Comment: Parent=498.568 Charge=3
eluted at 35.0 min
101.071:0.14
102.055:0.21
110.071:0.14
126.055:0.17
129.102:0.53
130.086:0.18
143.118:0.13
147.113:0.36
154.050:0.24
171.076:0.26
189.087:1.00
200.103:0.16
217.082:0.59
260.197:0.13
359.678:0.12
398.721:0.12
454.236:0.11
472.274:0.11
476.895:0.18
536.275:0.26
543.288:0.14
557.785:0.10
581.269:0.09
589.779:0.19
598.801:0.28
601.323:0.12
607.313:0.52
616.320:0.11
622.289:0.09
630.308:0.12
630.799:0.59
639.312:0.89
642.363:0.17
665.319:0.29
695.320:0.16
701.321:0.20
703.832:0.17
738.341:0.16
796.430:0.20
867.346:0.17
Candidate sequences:
- SEVRDNQEEM[+15.9949]LK, near certain, 99%
Molecular formula: C59H100N18O25S
Theoretical neutral mass: 1492.6828 Da
Share of listed intensity explained: 70%
Cleavages seen: 8 of 11
Measured neutral mass: 1492.682 Da
Stretches of unproven order: R4-N6, E9-M10
Annotation:
101.071,immonium Q
102.055,immonium E
129.102,y1-H2O
130.086,y1-NH3
147.113,y1
189.087,a2
217.082,b2
260.197,y2
454.236,b4-H2O
472.274,y4-CH4SO
536.275,y4
581.269,y9-NH3^2
589.779,y9^2
601.323,y5-CH4SO
607.313,y10-CH4SO^2
630.308,y10-H2O^2
630.799,y10-NH3^2
639.312,y10^2
665.319,y5
695.320,y11-NH3^2
701.321,b6
703.832,y11^2

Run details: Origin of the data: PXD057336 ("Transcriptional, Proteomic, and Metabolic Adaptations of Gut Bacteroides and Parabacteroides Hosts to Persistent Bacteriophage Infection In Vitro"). Enzyme: trypsin. Spectra were recorded on Orbitrap Exploris 480 using HCD fragmentation.